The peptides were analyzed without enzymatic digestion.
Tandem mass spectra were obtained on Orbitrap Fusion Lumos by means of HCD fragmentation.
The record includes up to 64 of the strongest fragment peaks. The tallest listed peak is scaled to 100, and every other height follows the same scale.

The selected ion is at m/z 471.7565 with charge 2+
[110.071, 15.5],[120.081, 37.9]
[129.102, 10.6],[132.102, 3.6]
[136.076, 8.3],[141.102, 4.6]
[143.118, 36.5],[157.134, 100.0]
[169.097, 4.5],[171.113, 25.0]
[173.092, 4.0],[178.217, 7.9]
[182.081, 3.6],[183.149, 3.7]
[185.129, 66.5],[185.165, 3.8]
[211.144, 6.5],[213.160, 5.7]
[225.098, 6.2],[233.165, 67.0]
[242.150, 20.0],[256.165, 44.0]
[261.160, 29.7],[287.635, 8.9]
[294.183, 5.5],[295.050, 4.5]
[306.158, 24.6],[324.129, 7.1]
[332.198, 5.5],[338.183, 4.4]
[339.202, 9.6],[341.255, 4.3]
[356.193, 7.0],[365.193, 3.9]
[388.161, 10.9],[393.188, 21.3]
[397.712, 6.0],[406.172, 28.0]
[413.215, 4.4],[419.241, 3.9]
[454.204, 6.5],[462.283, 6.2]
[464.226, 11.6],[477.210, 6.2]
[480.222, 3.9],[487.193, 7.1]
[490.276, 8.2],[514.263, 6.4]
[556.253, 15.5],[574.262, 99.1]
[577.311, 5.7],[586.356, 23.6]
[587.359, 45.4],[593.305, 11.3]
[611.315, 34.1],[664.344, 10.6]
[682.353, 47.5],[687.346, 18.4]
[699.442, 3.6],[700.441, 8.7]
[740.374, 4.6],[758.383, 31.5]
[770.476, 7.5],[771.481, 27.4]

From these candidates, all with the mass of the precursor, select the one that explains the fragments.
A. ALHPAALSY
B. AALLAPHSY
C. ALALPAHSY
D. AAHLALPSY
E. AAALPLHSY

Choice C (ALALPAHSY). Matched b and y ions by option: 5 for A, 6 for B, 9 for C, 1 for D and 3 for E.

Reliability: 99%
Assignments: immonium H = 110.071 | immonium Y = 136.076 | int. PA-CO = 141.102 | a2 = 157.134 | int. PA = 169.097 | y1 = 182.081 | int. LP-CO = 183.149 | b2 = 185.129 | int. LP = 211.144 | int. HS = 225.098 | b3 = 256.165 | y5++ = 287.635 | int. PAH = 306.158 | y3-H2O = 388.161 | int. PAHS = 393.188 | y3 = 406.172 | int. LPAH = 419.241 | y4 = 477.210 | y5-H2O = 556.253 | y5 = 574.262 | y6 = 687.346 | y7-H2O = 740.374 | y7 = 758.383
Likely also present: AVALPLQTK [z=2] - b2 = 171.113 | b3 = 242.150 | y5 = 586.356 | y6 = 699.442 | y7 = 770.476